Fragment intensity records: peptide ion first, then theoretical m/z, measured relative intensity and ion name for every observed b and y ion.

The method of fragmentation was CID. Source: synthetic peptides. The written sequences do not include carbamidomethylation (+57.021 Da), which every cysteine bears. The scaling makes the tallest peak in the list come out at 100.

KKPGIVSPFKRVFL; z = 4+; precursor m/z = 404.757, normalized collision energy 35
129.1022 [3] b2++
132.1019 [4] y1
206.1394 [1] b4++
257.1972 [1] b2
262.6814 [2] b5++
267.6736 [6] y4++
270.5059 [1] y6+++
279.1703 [4] y2
302.8568 [3] y7+++
312.2156 [2] b6++
318.8639 [1] b9+++
331.7210 [9] y5++
331.8675 [9] y8+++
354.2500 [1] b3
355.7316 [3] b7++
364.8903 [15] y9+++
378.2387 [2] y3
402.5850 [1] y10+++
404.2580 [1] b8++
405.2552 [1] y6++
411.2714 [1] b4
413.5959 [1] b11+++
446.6187 [1] b12+++
453.7816 [59] y7++
453.9431 [59] y12+++
477.7922 [2] b9++
495.6415 [2] b13+++
496.6414 [54] y13+++
497.2976 [100] y8++
524.3555 [3] b5
534.3398 [8] y4
541.8397 [5] b10++
546.8318 [69] y9++
603.3739 [3] y10++
619.8903 [1] b11++
631.8846 [3] y11++
662.4348 [8] y5
669.4244 [1] b12++
680.4110 [2] y12++
710.4559 [1] b7
809.5032 [2] y6
906.5560 [1] y7
993.5880 [1] y8
1082.6721 [1] b10
1092.6564 [1] y9

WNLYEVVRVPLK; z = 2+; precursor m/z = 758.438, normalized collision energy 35
260.1969 [3] y2
301.1295 [37] b2
356.2474 [1] y6++
357.2496 [46] y3
414.2136 [25] b3
456.3181 [21] y4
470.3029 [3] y8++
530.7823 [3] b8++
551.8346 [8] y9++
577.2769 [5] b4
580.3166 [4] b9++
608.3766 [43] y10++
612.4191 [66] y5
628.8430 [3] b10++
665.3981 [17] y11++
685.3850 [10] b11++
706.3195 [10] b5
711.4875 [62] y6
805.3879 [8] b6
810.5560 [58] y7
904.4564 [6] b7
939.5986 [89] y8
1060.5575 [45] b8
1102.6619 [88] y9
1159.6259 [100] b9
1215.7460 [41] y10
1256.6786 [1] b10
1329.7889 [5] y11
1369.7627 [27] b11

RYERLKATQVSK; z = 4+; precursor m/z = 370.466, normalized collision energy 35
117.5761 [1] y2++
147.1128 [26] y1
167.1103 [5] y3++
202.4433 [1] b4+++
225.1108 [1] b3++
231.1396 [3] y4++
234.1448 [47] y2
240.1380 [1] b5+++
254.4887 [1] y7+++
281.6634 [7] y5++
292.1834 [2] y8+++
303.1613 [41] b4++
306.5154 [22] b7+++
317.1819 [3] y6++
320.1717 [36] b2
333.2133 [100] y3
340.1979 [36] b8+++
344.2171 [50] y9+++
359.7034 [82] b5++
381.2294 [5] y7++
382.8841 [14] b9+++
387.2313 [3] y10+++
415.9069 [54] b10+++
423.7509 [64] b6++
437.7715 [6] y8++
441.5858 [10] y11+++
449.2143 [20] b3
459.2694 [43] b7++
461.2718 [22] y4
509.7932 [41] b8++
515.8220 [37] y9++
562.3195 [11] y5
573.8226 [55] b9++
580.3433 [5] y10++
605.3154 [2] b4
623.3568 [23] b10++
633.3566 [4] y6
661.8750 [4] y11++
666.8727 [2] b11++
718.3995 [1] b5
761.4516 [1] y7
846.4944 [1] b6
917.5316 [1] b7

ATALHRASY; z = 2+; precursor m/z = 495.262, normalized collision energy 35
173.0921 [5] b2
182.0812 [7] y1
244.1292 [7] b3
269.1132 [9] y2
317.1588 [25] y5++
325.6903 [5] b6++
340.1503 [3] y3
357.2133 [6] b4
361.2088 [12] b7++
373.7008 [29] y6++
404.7249 [39] b8++
409.2194 [79] y7++
459.7432 [33] y8++
494.2722 [1] b5
496.2514 [1] y4
633.3104 [100] y5
650.3733 [10] b6
721.4104 [9] b7
746.3944 [28] y6
808.4424 [3] b8
817.4315 [26] y7
918.4792 [1] y8

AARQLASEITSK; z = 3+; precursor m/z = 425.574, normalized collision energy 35
143.0815 [1] b2
147.1128 [1] y1
168.0999 [1] y3++
214.1242 [2] b4++
224.6419 [1] y4++
234.1448 [4] y2
270.6663 [20] b5++
289.1632 [2] y5++
299.1826 [8] b3
306.1848 [83] b6++
332.6792 [30] y6++
335.1925 [22] y3
349.7008 [10] b7++
368.1978 [10] y7++
414.2221 [53] b8++
427.2412 [1] b4
448.2766 [31] y4
470.7642 [10] b9++
488.7691 [1] y9++
521.2880 [6] b10++
540.3253 [18] b5
564.8040 [2] b11++
566.8196 [9] y10++
577.3192 [14] y5
602.3383 [2] y11++
611.3624 [19] b6
664.3512 [100] y6
698.3944 [3] b7
735.3883 [11] y7
827.4370 [2] b8
848.4724 [1] y8
940.5211 [1] b9

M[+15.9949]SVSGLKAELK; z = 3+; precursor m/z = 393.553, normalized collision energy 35
147.1128 [11] y1
195.1234 [2] y3++
230.6419 [3] y4++
235.0747 [10] b2
260.1969 [100] y2
294.6894 [12] y5++
334.1431 [7] b3
351.2314 [41] y6++
360.1915 [11] b7++
379.7422 [50] y7++
389.2395 [1] y3
395.7100 [1] b8++
421.1751 [2] b4
423.2582 [70] y8++
460.2313 [81] b9++
460.2766 [81] y4
472.7924 [47] y9++
478.1966 [9] b5
516.3084 [54] y10++
516.7733 [48] b10++
588.3715 [3] y5
591.2807 [5] b6
701.4556 [1] y6
719.3756 [1] b7
758.4771 [1] y7
790.4128 [1] b8
845.5091 [1] y8
919.4553 [1] b9
944.5775 [1] y9

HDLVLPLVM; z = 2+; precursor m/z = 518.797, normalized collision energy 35
150.0583 [2] y1
233.1264 [1] b4++
249.1267 [4] y2
253.0931 [1] b2
338.1949 [1] b6++
362.2108 [1] y3
366.1772 [1] b3
394.7369 [6] b7++
444.2711 [100] b8++
459.2636 [15] y4
465.2456 [3] b4
572.3477 [2] y5
578.3297 [16] b5
671.4160 [1] y6
788.4665 [12] b7
887.5349 [19] b8
899.5270 [1] y8

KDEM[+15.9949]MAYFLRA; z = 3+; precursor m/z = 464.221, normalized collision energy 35
180.1237 [1] y3++
187.0895 [1] b3++
244.1292 [1] b2
246.1561 [6] y2
253.6579 [15] y4++
260.6072 [1] b4++
326.1275 [19] b5++
335.1896 [32] y5++
359.2401 [40] y3
361.6460 [44] b6++
370.7081 [4] y6++
373.1718 [6] b3
436.2284 [9] y7++
443.1777 [69] b7++
506.3085 [100] y4
509.7461 [1] y8++
516.7119 [17] b8++
520.2072 [7] b4
573.2539 [6] b9++
574.2674 [3] y9++
651.2477 [52] b5
651.3045 [52] b10++
669.3719 [62] y5
722.2848 [48] b6
740.4090 [13] y6
871.4495 [1] y7
885.3481 [11] b7
1018.4849 [1] y8
1032.4165 [1] b8

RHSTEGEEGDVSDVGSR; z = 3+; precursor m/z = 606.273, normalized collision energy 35
175.1190 [1] y1
262.1510 [2] y2
267.1375 [1] y5++
294.1673 [5] b2
306.1484 [1] b5++
310.6536 [1] y6++
319.1725 [15] y3
334.6592 [1] b6++
360.1878 [2] y7++
381.1993 [2] b3
399.1805 [11] b7++
417.7012 [1] y8++
418.2408 [20] y4
446.2120 [1] y9++
463.7018 [34] b8++
482.2470 [3] b4
492.2125 [13] b9++
510.7332 [3] y10++
533.2678 [21] y5
549.7260 [100] b10++
575.2546 [3] y11++
599.2602 [48] b11++
611.2896 [3] b5
620.2998 [79] y6
642.7762 [20] b12++
668.2866 [2] y13++
668.3110 [2] b6
700.2897 [26] b13++
718.8104 [1] y14++
719.3682 [22] y7
749.8239 [22] b14++
762.3264 [3] y15++
778.3346 [6] b15++
797.3536 [9] b7
830.8559 [1] y16++
834.3952 [8] y8
891.4166 [20] y9
926.3962 [4] b8
983.4177 [2] b9
1020.4592 [3] y10
1098.4447 [6] b10
1149.5018 [1] y11
1197.5131 [1] b11
1206.5233 [1] y12
1399.5720 [1] b13

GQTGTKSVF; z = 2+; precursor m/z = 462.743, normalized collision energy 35
166.0863 [56] y1
186.0873 [21] b2
265.1547 [3] y2
287.1350 [16] b3
287.1532 [16] b6++
291.1683 [1] y5++
319.6790 [1] y6++
344.1565 [2] b4
352.1867 [2] y3
370.2029 [2] y7++
380.2034 [16] b8++
434.2322 [1] y8++
445.2041 [88] b5
480.2816 [5] y4
573.2991 [4] b6
581.3293 [3] y5
638.3508 [28] y6
660.3311 [5] b7
739.3985 [58] y7
759.3995 [100] b8